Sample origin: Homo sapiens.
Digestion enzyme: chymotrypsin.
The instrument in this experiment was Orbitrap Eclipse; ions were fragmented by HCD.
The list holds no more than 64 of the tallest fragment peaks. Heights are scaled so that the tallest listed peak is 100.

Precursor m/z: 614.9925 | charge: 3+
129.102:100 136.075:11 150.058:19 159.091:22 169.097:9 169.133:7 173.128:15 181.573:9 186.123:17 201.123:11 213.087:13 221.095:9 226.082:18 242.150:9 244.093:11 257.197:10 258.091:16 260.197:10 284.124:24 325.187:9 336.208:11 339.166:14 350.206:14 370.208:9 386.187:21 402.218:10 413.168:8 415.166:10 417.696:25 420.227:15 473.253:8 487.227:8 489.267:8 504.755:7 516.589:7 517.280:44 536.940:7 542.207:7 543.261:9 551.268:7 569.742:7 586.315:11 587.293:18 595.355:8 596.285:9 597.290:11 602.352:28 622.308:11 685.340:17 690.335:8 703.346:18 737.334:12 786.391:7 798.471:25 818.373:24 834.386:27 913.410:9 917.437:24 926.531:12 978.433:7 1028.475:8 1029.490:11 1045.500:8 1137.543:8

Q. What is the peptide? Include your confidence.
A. TTSKAIPVQVDGEPC(+57.02)KL (confident)

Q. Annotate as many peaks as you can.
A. 260.197: y2, 284.124: int GEP, 325.187: int PVQ, 350.206: b7^2, 386.187: int PC(+57.02)K, 402.218: y3-18, 420.227: y3, 489.267: b5, 517.280: y4, 602.352: b6, 685.340: y6-18, 703.346: y6, 798.471: b8, 818.373: y7, 917.437: y8, 926.531: b9, 1028.475: y9-17, 1045.500: y9

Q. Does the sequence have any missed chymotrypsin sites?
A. The peptide contains none.

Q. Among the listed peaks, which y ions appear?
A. y2, y3, y4, y6, y7, y8 and y9.